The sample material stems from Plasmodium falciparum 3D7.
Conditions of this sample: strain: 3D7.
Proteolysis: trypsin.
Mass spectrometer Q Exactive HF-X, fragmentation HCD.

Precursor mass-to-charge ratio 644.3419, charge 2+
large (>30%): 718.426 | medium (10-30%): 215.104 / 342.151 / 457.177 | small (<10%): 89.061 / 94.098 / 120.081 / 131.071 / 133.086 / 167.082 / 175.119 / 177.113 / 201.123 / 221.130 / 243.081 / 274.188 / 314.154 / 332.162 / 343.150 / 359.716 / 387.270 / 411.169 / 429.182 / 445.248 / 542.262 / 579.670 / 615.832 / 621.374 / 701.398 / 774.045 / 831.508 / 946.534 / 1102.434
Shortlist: {"(pyro)-QMVDIPSFLVR": 0.99}
PTMs: cyclisation to pyroglutamate on the N-terminus; Molecular formula: C59H94N14O16S; Theoretical neutral mass: 1286.6693 Da; Backbone bonds with an ion: 8 of 10; Taxon: Plasmodium falciparum; Measured neutral mass: 1286.669 Da; Stretches of unproven order: Q1-M2, S7-F8
Identified fragments: 175.12 -> y(1); 274.19 -> y(2); 387.27 -> y(3); 621.37 -> y(5); 718.43 -> y(6); 359.72 -> y(6)(2+); 831.51 -> y(7); 946.53 -> y(8); 243.08 -> b(2); 342.15 -> b(3); 457.18 -> b(4); 701.40 -> y(6)-NH3; 314.15 -> a(3); 429.18 -> a(4); 215.10 -> VD internal; 332.16 -> PSF internal; 445.25 -> IPSF internal; 120.08 -> immonium F